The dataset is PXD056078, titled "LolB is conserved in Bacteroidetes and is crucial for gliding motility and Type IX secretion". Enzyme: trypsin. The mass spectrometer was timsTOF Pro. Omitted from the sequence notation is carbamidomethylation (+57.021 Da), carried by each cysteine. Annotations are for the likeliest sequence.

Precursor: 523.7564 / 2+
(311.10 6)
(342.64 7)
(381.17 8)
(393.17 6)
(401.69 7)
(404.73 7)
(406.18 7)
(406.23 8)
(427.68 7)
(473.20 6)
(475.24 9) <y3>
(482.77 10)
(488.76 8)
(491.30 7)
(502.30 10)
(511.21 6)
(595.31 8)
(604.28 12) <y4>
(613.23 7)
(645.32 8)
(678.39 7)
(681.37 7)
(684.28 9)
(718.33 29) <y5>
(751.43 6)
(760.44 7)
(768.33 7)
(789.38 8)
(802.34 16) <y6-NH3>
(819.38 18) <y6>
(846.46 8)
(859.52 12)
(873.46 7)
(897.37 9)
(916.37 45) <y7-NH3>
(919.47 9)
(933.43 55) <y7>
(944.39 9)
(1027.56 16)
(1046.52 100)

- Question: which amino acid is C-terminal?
  Arginine (R).

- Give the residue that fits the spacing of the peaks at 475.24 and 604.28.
  Taking the difference yields 129.04, in agreement with glutamate (E), residue mass 129.04.

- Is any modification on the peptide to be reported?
  No modifications to list.

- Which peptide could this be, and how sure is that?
  INTNEHYR (99%)

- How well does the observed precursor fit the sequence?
  +4.0 ppm, based on a calculated m/z of 523.7543.

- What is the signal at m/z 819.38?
  At m/z 819.38: y6, corresponding to the last 6 residues (TNEHYR), charge 1+.